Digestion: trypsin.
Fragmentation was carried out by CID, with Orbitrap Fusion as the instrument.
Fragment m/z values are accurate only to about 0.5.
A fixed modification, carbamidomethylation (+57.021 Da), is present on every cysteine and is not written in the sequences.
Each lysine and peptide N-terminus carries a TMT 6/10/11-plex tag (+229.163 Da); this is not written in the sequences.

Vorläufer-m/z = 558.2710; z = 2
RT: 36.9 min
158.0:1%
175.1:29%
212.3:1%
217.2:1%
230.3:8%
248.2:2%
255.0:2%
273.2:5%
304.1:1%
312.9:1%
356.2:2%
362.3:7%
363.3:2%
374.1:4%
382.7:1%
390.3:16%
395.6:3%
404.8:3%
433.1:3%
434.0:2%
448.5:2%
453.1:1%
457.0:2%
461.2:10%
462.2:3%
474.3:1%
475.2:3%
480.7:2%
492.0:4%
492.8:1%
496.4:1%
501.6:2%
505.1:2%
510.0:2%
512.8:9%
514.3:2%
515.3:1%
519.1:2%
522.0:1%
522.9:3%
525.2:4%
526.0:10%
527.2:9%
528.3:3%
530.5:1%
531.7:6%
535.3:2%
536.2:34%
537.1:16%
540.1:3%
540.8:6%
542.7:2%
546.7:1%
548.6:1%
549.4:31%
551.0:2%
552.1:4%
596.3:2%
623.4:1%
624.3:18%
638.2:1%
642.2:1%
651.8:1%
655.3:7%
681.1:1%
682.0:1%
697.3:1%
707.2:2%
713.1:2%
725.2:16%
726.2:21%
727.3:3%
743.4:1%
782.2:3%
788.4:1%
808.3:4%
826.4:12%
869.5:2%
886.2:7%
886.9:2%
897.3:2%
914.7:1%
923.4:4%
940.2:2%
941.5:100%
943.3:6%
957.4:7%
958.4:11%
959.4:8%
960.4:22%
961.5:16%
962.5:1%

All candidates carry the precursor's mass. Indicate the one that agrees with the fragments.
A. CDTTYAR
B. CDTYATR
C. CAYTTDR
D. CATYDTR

Candidate C: CAYTTDR. How many b and y ions does each candidate match? 8 for A, 7 for B, 11 for C and 8 for D.

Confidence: 0.99
Matched peaks: 941.5 b6; 549.4 prec-H2O^2; 175.1 y1; 726.2 y6; 624.3 b3; 390.3 b1; 725.2 b4; 826.4 b5; 461.2 b2; 362.3 a1; 655.3 y5; 273.2 y2-NH3; 923.4 b6-H2O; 374.1 y3-NH3; 808.3 b5-H2O; 462.2 b2+i; 433.1 a2; 727.3 y6+i; 475.2 y4-NH3; 596.3 a3